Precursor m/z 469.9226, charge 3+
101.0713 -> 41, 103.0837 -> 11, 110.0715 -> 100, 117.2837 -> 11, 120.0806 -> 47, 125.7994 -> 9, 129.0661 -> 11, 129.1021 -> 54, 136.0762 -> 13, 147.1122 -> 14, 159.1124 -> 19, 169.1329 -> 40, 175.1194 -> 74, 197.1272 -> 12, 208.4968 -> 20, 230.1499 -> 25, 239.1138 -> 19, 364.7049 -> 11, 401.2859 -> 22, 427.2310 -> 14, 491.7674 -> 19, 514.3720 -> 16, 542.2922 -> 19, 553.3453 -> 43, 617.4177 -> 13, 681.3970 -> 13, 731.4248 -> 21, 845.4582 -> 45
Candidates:
#1 GAPVTHNGC[Carbamidomethyl]LLLR (very high, 99%)
Modified residues: carbamidomethylation on C9; Molecular formula: C60H102N20O17S; Calculated mass: 1406.7453 Da; Explained intensity: 52%; Bonds covered: 7 of 12; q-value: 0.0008; Source protein: Ras-interacting protein 1 (RASIP1, Q5U651); Location: 455-467
Labelled peaks:
* 101.0713 = a2+
* 110.0715 = Imm-H
* 129.0661 = b2+
* 169.1329 = int. PV-CO
* 175.1194 = y1+
* 197.1272 = int. PV
* 239.1138 = int. TH
* 401.2859 = y3+
* 491.7674 = y8++
* 514.3720 = y4+
* 542.2922 = y9++
* 731.4248 = y6+

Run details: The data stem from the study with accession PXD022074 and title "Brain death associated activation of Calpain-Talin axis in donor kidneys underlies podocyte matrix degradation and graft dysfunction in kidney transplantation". The sample was obtained from Homo sapiens. Sample details: run type: fraction series; material: kidney cortex biopsy, pooled; fraction: gel slice 07. Enzyme: trypsin. Mass spectrometer: Q Exactive HF.